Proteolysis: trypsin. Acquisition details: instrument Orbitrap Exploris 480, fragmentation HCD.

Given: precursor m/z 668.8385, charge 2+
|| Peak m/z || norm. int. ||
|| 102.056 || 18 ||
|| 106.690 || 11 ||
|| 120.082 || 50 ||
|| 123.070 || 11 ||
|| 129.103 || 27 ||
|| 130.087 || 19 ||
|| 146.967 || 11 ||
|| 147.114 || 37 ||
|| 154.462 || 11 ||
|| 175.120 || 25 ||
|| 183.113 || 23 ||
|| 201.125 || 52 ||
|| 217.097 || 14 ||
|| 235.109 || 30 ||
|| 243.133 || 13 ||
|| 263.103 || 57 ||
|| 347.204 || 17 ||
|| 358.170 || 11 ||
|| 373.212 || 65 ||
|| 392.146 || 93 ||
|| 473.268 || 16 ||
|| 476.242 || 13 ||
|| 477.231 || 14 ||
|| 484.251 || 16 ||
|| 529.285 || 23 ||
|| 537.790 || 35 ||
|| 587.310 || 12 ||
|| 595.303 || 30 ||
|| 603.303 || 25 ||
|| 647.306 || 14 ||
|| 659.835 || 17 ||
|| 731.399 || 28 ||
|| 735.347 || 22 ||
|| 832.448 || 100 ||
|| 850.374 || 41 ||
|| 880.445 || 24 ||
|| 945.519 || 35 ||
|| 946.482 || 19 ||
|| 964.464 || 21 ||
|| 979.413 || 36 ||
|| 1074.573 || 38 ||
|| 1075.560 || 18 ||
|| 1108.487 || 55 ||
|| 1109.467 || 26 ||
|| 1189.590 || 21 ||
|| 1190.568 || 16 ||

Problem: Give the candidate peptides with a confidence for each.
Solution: FDEITKTEPEK (confidence 99%)

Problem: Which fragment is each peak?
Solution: {"y1": 147.11, "y3": 373.21, "y5": 603.30, "y6": 731.40, "y7": 832.45, "y8": 945.52, "y8^2": 473.27, "y9": 1074.57, "y9^2": 537.79, "y10": 1189.59, "y10^2": 595.30, "b2": 263.10, "b3": 392.15, "b8": 964.46, "b10": 1190.57, "y1-H2O": 129.10, "y1-NH3": 130.09, "y9-NH3^2": 529.29, "a2": 235.11, "parent-H2O^2": 659.84, "internal EI": 243.13, "imm. E": 102.06, "imm. F": 120.08}

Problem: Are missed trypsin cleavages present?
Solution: 1 altogether: after K6.

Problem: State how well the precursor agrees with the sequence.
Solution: The expected m/z is 668.8352, making the error +5.0 ppm.